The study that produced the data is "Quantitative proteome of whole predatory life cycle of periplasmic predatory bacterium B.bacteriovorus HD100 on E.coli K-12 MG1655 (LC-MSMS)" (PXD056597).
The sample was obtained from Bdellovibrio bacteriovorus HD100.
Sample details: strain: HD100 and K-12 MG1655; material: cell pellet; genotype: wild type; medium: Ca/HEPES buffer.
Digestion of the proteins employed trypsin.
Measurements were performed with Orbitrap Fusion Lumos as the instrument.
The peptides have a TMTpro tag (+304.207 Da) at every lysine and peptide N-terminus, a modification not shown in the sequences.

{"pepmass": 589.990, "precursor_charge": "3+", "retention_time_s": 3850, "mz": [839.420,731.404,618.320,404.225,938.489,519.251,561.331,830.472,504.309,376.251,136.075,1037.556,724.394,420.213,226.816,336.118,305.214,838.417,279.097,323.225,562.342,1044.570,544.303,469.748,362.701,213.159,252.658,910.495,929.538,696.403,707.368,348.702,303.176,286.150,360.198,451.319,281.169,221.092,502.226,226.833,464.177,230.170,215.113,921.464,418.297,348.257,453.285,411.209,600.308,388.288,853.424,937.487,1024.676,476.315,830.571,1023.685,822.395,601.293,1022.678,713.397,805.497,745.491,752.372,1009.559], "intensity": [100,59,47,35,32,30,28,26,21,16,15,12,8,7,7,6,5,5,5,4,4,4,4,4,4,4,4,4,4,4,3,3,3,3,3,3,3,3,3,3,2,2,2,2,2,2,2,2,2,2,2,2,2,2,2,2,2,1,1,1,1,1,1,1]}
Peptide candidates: {"AQGYDVVIVDTAGR": "confident, 99%"}
Modified residues: only the fixed ones | Monoisotopic mass: 1766.9488 Da | From protein: Signal recognition particle receptor FtsY (ftsY, Q6MNR5) | Observed mass: 1766.948 Da
Identified fragments: 303.176 y3+, 404.225 y4+, 519.251 y5+, 618.320 y6+, 731.404 y7+, 830.472 y8+, 929.538 y9+, 1044.570 y10+, 376.251 b1+, 504.309 b2+, 561.331 b3+, 724.394 b4+, 839.420 b5+, 938.489 b6+, 1037.556 b7+, 215.113 y2-NH3+, 286.150 y3-NH3+, 502.226 y5-NH3+, 600.308 y6-H2O+, 601.293 y6-NH3+, 713.397 y7-H2O+, 544.303 b3-NH3+, 707.368 b4-NH3+, 822.395 b5-NH3+, 921.464 b6-NH3+, 348.257 a1+, 476.315 a2+, 696.403 a4+, 910.495 a6+, 1009.559 a7+, 213.159 int(VI), 221.092 int(GY), 279.097 int(YD), 336.118 int(GYD), 464.177 int(QGYD), 136.075 immonium Y, 305.214 whole tag